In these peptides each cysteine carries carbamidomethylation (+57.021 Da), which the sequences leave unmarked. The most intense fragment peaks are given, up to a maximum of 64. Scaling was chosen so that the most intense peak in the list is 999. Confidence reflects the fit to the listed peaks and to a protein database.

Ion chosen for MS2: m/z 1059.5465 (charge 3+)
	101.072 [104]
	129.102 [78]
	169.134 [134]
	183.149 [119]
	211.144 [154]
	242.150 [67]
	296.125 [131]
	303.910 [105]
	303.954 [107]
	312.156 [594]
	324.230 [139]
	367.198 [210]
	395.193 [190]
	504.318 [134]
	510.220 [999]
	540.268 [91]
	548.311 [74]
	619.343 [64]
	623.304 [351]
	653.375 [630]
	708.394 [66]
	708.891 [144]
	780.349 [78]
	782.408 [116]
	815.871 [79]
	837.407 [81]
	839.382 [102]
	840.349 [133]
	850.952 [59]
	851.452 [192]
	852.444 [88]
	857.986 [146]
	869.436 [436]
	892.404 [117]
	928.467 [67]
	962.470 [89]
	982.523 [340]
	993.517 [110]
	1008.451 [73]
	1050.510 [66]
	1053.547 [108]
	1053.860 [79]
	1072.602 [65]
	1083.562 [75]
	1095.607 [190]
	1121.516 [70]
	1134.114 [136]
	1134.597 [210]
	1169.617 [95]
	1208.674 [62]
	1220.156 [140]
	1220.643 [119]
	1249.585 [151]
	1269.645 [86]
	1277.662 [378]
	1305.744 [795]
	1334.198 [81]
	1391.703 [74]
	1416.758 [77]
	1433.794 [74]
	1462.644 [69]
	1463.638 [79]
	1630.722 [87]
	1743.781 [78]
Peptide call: (-17.03)-QSPVDIDTATAQHDPALQPLLISYDKAASK
How sure: 99%
Formula: C140H222N36O48
Cleavages seen: 21 of 29
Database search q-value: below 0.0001
Order not fixed by the main ion series: Q1-S2, A11-D14, K26-K30
Ions assigned:
510.220: b(5)
1305.744: y(12)
653.375: y(12)++
312.156: PVD internal
869.436: y(8)
1277.662: y(24)++
623.304: b(6)
982.523: y(9)
367.198: a(4)
395.193: b(4)
1095.607: y(10)
211.144: PL internal
857.986: y(16)++
708.891: y(13)-NH3++
1220.156: y(23)++
324.230: PLL internal
1134.114: y(21)++
504.318: y(5)
296.125: b(3)
183.149: PL-CO internal
892.404: b(9)-H2O
782.408: y(7)
993.517: y(28)+++
1053.547: p-H2O+++
101.072: imm(Q)
839.382: b(8)
1169.617: y(22)++
540.268: PVDID internal
1630.722: b(16)
1334.198: y(25)++
1053.860: p-NH3+++
815.871: b(16)++
1463.638: b(14) isotope
129.102: y(1)-H2O
780.349: b(15)++
1416.758: y(13)-NH3
1083.562: y(20)++
1391.703: y(26)++
1433.794: y(13)
548.311: y(10)++
1462.644: b(14)
242.150: LQ internal
708.394: y(13)-H2O++
619.343: y(6)
1208.674: y(11)

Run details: The specimen is from Mus musculus. Experimental condition: genotype: wild type; health: healthy. The proteins underwent trypsin digestion. Acquisition: HCD on Q Exactive HF-X.